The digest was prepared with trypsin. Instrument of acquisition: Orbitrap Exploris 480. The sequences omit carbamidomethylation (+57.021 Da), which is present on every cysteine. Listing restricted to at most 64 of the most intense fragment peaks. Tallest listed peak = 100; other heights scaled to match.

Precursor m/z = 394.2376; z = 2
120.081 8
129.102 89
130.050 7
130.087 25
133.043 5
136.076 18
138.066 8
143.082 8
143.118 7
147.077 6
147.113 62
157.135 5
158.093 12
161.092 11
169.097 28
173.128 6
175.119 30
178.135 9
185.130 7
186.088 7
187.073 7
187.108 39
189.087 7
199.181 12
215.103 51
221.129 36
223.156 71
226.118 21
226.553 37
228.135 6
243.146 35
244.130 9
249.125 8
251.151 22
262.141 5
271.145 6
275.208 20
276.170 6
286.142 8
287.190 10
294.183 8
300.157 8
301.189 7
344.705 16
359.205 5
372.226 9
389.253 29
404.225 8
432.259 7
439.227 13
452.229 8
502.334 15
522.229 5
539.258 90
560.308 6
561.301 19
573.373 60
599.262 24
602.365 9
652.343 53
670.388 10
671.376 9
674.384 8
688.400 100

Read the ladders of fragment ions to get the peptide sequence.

Precursor m/z 394.2376 at 2+ works out to 786.461 Da neutral mass.

Reading the y ions from the C-terminus, with water plus a proton (19.018) as the start:
y1 147.113: +128.095 = K
y2 275.208: +128.095 = K
y3 389.253: +114.045 = N
y4 502.334: +113.081 = L/I
y5 573.373: +71.039 = A
y6 688.400: +115.027 = D
Gap between the last y ion and the whole peptide (MH+): 99.07 = V

b series, N-terminal end first, starting from the mass of a proton (1.007):
b2 215.103: +214.096 = a gap (could be D + V, in either order)
b3 286.142: +71.039 = A

The match is VDAINKK (calculated mass 786.460 Da). Note that the steps do not separate L from I.

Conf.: 99%
Fragment matches: y1-H2O 129.102, y1-NH3 130.087, y1 147.113, a2 187.108, b2 215.103, y2 275.208, b3 286.142, y5(2+) 287.190, internal DAI 300.157, y6(2+) 344.705, y3-NH3 372.226, y3 389.253, y4 502.334, y5 573.373, y6-H2O 670.388, y6-NH3 671.376, y6 688.400